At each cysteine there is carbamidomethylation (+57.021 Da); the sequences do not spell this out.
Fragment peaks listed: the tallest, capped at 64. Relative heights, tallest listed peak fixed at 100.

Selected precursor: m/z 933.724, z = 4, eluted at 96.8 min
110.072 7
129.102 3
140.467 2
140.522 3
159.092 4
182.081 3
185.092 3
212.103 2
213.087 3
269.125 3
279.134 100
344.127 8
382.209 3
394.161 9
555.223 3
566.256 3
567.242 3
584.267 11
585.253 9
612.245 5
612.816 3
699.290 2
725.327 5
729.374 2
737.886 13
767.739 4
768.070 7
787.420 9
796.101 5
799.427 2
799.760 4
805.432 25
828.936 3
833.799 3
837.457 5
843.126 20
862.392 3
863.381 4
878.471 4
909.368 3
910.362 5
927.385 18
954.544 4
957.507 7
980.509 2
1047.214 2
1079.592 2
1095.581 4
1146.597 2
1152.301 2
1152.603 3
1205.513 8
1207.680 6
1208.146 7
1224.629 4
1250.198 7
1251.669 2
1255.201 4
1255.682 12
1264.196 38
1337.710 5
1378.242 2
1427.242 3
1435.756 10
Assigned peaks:
immonium H: 110.072
y1: 182.081
internal DP-CO: 185.092
internal PN: 212.103
internal DP: 213.087
internal PNG: 269.125
y2: 279.134
internal PMD: 344.127
internal PNGL: 382.209
y3: 394.161
internal PMDPN: 555.223
internal PNGLSD: 584.267
internal PMDPNG: 612.245
b11 2+: 612.816
b13-NH3 2+: 729.374
b13 2+: 737.886
b21 3+: 767.739
b21 3+ 13C: 768.070
b14 2+: 787.420
b22 3+: 805.432
b15-H2O 2+: 828.936
b23 3+: 843.126
y8: 862.392
b16-H2O 2+: 878.471
b26 3+: 957.507
b18 2+: 980.509
b10: 1095.581
y11: 1205.513
b11: 1224.629
b23-NH3 2+: 1255.682
b23 2+: 1264.196
b12: 1337.710
b25 2+: 1378.242
b26-NH3 2+: 1427.242
b26 2+: 1435.756
Proposed sequence: QLEIRAPTADEIHVTVGEARNLIPMDPNGLSDPY (good, 90%)
Mods: none
Formula: C162H259N45O54S
Calculated monoisotopic mass: 3730.8625 Da
Matched intensity: 73%
Bonds covered: 14 of 33
Source protein: Protein kinase C gamma type (PRKCG, P05129)
Position in protein: 162-195
Observed mass: 3730.867 Da

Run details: Sample organism: Homo sapiens. Conditions of this sample: material: prefrontal cortex, sarkosyl-insoluble filament extract; clinical group: FTLD-TDP type C; extract: sarkosyl-insoluble, chymotrypsin digest; fraction: 3. The proteins were cleaved with chymotrypsin. Run on Q Exactive Plus, fragmented with HCD.